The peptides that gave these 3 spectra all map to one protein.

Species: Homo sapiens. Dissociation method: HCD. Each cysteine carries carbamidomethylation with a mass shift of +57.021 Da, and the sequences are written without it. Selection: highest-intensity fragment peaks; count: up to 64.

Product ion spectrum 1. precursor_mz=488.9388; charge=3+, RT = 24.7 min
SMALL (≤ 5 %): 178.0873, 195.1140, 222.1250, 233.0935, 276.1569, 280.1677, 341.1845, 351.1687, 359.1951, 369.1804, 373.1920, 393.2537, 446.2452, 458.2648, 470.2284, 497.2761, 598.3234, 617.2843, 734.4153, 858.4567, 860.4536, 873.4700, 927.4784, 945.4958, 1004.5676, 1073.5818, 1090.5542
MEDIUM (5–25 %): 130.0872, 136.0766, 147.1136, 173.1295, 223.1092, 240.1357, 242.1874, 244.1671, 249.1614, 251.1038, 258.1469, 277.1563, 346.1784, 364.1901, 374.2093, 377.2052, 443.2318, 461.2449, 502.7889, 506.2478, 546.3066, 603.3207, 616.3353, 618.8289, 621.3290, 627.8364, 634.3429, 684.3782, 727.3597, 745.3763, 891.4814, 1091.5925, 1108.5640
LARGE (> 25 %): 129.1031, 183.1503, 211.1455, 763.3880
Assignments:
- y1-H2O+, 129.10
- y1-NH3+, 130.09
- immonium Y, 136.08
- y1+, 147.11
- a2+, 183.15
- b2+, 211.15
- internal-YS-CO, 223.11
- internal-YS-H2O, 233.09
- internal-IK, 242.19
- internal-LY-CO, 249.16
- internal-YS, 251.10
- y2-H2O+, 258.15
- y2+, 276.16
- internal-LY, 277.16
- internal-LYS-H2O, 346.18
- y3-H2O+, 359.20
- internal-LYS, 364.19
- y6-H2O++, 373.19
- b3+, 374.21
- y3+, 377.21
- b4-H2O+, 443.23
- y7++, 446.25
- internal-SIKE, 458.26
- b4+, 461.24
- y8++, 502.79
- y4+, 506.25
- y9++, 546.31
- y5-H2O+, 616.34
- y10-H2O++, 618.83
- y10++, 627.84
- y5+, 634.34
- y11++, 684.38
- y6-H2O+, 745.38
- y6+, 763.39
- y7-H2O+, 873.47
- y7+, 891.48
- y8+, 1004.57
- y9-H2O+, 1073.58
- y9+, 1091.59
Leading candidate: PLYSIKEKETEK
Confidence: 99%

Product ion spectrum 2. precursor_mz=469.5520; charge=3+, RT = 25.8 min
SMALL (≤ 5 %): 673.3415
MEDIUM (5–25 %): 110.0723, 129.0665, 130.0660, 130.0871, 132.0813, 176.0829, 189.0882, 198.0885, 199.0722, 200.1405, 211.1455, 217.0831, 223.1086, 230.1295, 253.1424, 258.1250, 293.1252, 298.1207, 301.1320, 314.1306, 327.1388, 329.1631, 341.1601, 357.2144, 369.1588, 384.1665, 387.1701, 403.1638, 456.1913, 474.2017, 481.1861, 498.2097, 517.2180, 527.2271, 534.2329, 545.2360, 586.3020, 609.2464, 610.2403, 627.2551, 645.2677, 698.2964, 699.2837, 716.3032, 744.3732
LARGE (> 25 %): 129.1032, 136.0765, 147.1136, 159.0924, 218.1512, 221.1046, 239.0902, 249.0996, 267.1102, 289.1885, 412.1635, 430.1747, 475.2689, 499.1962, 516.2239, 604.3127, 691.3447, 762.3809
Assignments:
- immonium H, 110.07
- y1-H2O+, 129.10
- y1-NH3+, 130.09
- immonium Y, 136.08
- y1+, 147.11
- immonium W, 159.09
- internal-SE-CO, 189.09
- internal-SE-H2O, 199.07
- y2-H2O+, 200.14
- internal-SE, 217.08
- y2+, 218.15
- internal-WA-CO, 230.13
- b2-H2O+, 249.10
- internal-WA, 258.13
- b2+, 267.11
- y3+, 289.19
- internal-HY, 301.13
- b5-H2O++, 314.13
- internal-WAA, 329.16
- internal-EWA-H2O, 369.16
- internal-EWA, 387.17
- internal-SEW, 403.16
- b3-H2O+, 412.16
- b3+, 430.17
- internal-ASEW, 474.20
- y4+, 475.27
- b4-H2O+, 499.20
- internal-HYSQ, 516.22
- y5-H2O+, 586.30
- y5+, 604.31
- b5-H2O+, 627.26
- b5+, 645.27
- y6+, 691.34
- b6-H2O+, 698.30
- b6-NH3+, 699.28
- b6+, 716.30
- y7-H2O+, 744.37
- y7+, 762.38
Leading candidate: EHYSQASEWAAK
Confidence: 99%

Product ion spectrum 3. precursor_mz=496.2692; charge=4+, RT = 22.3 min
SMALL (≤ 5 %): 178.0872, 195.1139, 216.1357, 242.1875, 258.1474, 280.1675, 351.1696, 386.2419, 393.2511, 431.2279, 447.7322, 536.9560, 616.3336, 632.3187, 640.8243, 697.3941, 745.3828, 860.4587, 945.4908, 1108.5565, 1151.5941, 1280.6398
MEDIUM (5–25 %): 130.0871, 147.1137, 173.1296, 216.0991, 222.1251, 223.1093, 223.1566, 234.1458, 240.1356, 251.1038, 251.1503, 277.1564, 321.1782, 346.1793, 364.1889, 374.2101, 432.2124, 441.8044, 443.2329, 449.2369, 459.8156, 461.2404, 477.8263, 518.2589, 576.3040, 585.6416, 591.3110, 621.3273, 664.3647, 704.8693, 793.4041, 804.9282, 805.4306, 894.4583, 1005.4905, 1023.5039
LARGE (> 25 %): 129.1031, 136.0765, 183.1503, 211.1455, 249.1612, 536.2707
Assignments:
- y1-H2O+, 129.10
- y1-NH3+, 130.09
- immonium Y, 136.08
- y1+, 147.11
- a2+, 183.15
- b2+, 211.15
- internal-SQ, 216.10
- y2-H2O+, 216.14
- y6+++, 222.13
- internal-YS-CO, 223.11
- y2+, 234.15
- internal-KE-H2O, 240.14
- internal-IK, 242.19
- internal-LY-CO, 249.16
- internal-YS, 251.10
- internal-KE, 258.15
- internal-LY, 277.16
- y3+, 321.18
- internal-LYS-H2O, 346.18
- internal-LYS, 364.19
- b3+, 374.21
- internal-KEK, 386.24
- y4-H2O+, 431.23
- y4-NH3+, 432.21
- b4-H2O+, 443.23
- y8++, 447.73
- y4+, 449.24
- b4+, 461.24
- y5-H2O+, 518.26
- y5+, 536.27
- y14+++, 536.96
- y10++, 576.30
- y15+++, 591.31
- y11++, 640.82
- y6+, 664.36
- y12++, 704.87
- y7+, 793.40
- y14++, 804.93
- y14++ M+1, 805.43
- y8+, 894.46
- y9-H2O+, 1005.49
- y9+, 1023.50
- y10+, 1151.59
- y11+, 1280.64
Leading candidate: PLYSIKEKETEKSQSSK
Confidence: 99%

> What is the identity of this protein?
Glucosamine-6-phosphate deaminase 1 (GNPDA1, P46926).

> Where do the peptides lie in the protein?
EHYSQASEWAAK (7-18), PLYSIKEKETEK (268-279), PLYSIKEKETEKSQSSK (268-284).

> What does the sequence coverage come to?
The peptides cover 29 of the 289 residues, i.e. 10%.